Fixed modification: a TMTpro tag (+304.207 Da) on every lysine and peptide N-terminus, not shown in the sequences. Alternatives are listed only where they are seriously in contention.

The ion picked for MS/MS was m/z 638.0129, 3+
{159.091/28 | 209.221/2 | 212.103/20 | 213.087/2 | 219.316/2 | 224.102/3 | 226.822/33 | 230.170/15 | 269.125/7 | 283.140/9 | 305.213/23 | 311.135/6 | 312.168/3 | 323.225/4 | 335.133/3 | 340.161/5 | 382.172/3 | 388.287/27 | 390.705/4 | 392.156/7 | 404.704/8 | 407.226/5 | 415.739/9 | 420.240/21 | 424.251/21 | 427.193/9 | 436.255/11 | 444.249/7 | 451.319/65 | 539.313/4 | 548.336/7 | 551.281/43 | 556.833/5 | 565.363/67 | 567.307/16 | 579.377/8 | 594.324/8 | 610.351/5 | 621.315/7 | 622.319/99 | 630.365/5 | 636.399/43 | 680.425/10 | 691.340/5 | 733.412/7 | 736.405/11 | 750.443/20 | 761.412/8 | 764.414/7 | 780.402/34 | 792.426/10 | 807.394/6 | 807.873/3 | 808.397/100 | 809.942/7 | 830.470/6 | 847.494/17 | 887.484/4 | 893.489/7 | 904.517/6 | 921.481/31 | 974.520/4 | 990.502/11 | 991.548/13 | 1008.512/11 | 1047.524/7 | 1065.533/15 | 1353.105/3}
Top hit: MDAWLSGPNANK (0.99)
Mods: only the fixed ones
Formula: C72[13C]14H136N18[15N]4O24S
Monoisotopic mass: 1911.0170 Da
Intensity explained: 73%
Bonds covered: 11 of 11
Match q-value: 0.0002
Residues whose order the peaks leave open: none
What each peak is: 159.091 = immonium W; 212.103 = internal PN; 269.125 = internal GPN; 283.140 = internal PNA; 305.213 = whole tag; 340.161 = internal GPNA; 415.739 = y5-NH3²⁺; 424.251 = y5²⁺; 436.255 = b1; 444.249 = y6-NH3²⁺; 451.319 = y1; 548.336 = y2-NH3; 551.281 = b2; 565.363 = y2; 594.324 = a3; 622.319 = b3; 636.399 = y3; 733.412 = y4-NH3; 750.443 = y4; 780.402 = a4; 808.397 = b4; 830.470 = y5-NH3; 847.494 = y5; 887.484 = y6-NH3; 893.489 = a5; 904.517 = y6; 921.481 = b5; 974.520 = y7-NH3; 990.502 = b6-H2O; 991.548 = y7; 1008.512 = b6; 1047.524 = b7-H2O; 1065.533 = b7

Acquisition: The protein sample was treated with trypsin for digestion. Mass spectrometer: Orbitrap Fusion Lumos.